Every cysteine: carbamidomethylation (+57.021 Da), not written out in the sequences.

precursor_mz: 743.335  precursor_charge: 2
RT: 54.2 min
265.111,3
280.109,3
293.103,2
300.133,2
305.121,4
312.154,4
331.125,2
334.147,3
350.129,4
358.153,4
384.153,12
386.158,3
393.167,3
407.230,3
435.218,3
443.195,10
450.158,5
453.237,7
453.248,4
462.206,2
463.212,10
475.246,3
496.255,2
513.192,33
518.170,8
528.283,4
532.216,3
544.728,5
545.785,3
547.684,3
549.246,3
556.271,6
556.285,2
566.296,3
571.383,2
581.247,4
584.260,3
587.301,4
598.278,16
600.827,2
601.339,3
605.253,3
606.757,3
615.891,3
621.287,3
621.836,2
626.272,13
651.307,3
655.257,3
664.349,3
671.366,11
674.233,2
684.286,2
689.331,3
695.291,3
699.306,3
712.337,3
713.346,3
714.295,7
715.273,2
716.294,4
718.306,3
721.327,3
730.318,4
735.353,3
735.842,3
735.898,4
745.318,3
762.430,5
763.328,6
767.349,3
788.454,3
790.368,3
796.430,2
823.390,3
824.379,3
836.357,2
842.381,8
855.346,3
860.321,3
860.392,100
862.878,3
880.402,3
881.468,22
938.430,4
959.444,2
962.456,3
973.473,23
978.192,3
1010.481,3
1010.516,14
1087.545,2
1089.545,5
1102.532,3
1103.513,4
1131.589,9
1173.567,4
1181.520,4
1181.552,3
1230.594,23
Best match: unknown
Neutral mass: 1484.655 Da

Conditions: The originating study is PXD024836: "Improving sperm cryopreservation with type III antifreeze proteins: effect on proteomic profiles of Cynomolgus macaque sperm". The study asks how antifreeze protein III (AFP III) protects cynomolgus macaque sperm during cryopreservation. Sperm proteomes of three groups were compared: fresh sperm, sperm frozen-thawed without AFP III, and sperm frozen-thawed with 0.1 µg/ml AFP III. Conditions of this sample: organism: Macaca fascicularis; material: sperm. Proteins were subjected to digestion with trypsin. The instrument used was timsTOF Pro.